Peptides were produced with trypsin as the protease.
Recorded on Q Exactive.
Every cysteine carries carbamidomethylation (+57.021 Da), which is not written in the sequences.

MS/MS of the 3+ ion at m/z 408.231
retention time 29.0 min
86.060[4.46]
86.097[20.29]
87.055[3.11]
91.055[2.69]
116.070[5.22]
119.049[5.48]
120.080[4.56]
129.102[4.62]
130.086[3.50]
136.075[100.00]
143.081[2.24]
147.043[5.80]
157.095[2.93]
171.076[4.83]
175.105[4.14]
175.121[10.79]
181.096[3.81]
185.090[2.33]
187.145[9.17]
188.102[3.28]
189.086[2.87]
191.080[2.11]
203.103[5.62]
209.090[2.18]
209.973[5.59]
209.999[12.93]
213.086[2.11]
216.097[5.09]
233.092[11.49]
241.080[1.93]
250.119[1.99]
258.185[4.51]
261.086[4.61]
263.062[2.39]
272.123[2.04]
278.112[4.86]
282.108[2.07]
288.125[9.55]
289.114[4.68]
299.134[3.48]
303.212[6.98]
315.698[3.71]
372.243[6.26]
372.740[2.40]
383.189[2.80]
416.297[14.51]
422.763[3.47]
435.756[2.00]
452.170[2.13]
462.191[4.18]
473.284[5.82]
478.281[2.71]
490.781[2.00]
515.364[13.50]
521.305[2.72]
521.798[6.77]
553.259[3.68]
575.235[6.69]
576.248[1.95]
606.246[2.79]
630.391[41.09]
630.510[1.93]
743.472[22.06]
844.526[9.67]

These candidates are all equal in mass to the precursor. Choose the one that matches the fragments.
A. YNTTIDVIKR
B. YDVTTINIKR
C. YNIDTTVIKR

It is A, YNTTIDVIKR. Match counts for b and y ions: 13 for A, 4 for B and 7 for C.

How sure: high, 99%
Peak labels: 175.121 is y1 +R, 303.212 is y2 +K, 416.297 is y3 +I, 515.364 is y4 +V, 258.185 is y4 2+, 630.391 is y5 +D, 315.698 is y5 2+, 743.472 is y6 +I, 372.243 is y6 2+, 844.526 is y7 +T, 422.763 is y7 2+, 473.284 is y8 2+ +T, 278.112 is b2 +YN, 521.305 is y9-H2O 2+, 521.798 is y9-NH3 2+, 261.086 is b2-NH3, 462.191 is b4-H2O, 250.119 is a2, 175.105 is int. TT-CO, 185.090 is int. TT-H2O, 188.102 is int. NT-CO, 203.103 is int. TT, 216.097 is int. NT, 86.097 is imm L/I, 87.055 is imm N, 136.075 is imm Y